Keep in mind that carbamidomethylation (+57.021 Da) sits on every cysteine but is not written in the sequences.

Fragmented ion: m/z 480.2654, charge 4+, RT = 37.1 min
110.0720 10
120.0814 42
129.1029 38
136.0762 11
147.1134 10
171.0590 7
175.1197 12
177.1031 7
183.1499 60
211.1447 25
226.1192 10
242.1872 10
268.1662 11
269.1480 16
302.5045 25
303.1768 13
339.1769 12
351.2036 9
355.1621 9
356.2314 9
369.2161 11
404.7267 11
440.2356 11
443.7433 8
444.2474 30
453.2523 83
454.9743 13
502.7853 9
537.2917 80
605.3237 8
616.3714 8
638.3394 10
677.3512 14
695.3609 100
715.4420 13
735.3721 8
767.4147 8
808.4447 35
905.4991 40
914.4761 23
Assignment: LKNPQEGFVPLGTPHQR, 99%
Calculated monoisotopic mass: 1917.0221 Da; Precursor mass error: +5.4 ppm; Bond coverage: 12 of 16; Source protein: Stabilizer of axonemal microtubules 5 (SAXO5, Q8NA69); Neutral mass: 1917.032 Da; Order taken from the database: L1-K2, P4-G7
Matched peaks: 175.1197 y1+, 303.1768 y2+, 440.2356 y3+, 537.2917 y4+, 269.1480 y4++, 638.3394 y5+, 695.3609 y6+, 808.4447 y7+, 404.7267 y7++, 905.4991 y8+, 453.2523 y8++, 302.5045 y8+++, 502.7853 y9++, 242.1872 b2+, 356.2314 b3+, 767.4147 b7+, 914.4761 b8+, 677.3512 y6-H2O+, 339.1769 y6-H2O++, 444.2474 y8-H2O++, 183.1499 PL-CO internal, 211.1447 PL internal, 226.1192 PQ internal, 268.1662 PLG internal, 355.1621 PQE internal, 369.2161 PLGT internal, 110.0720 Imm-H, 120.0814 Imm-F

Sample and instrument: The sample was sourced from Homo sapiens. Digest: trypsin. Acquired with HCD fragmentation.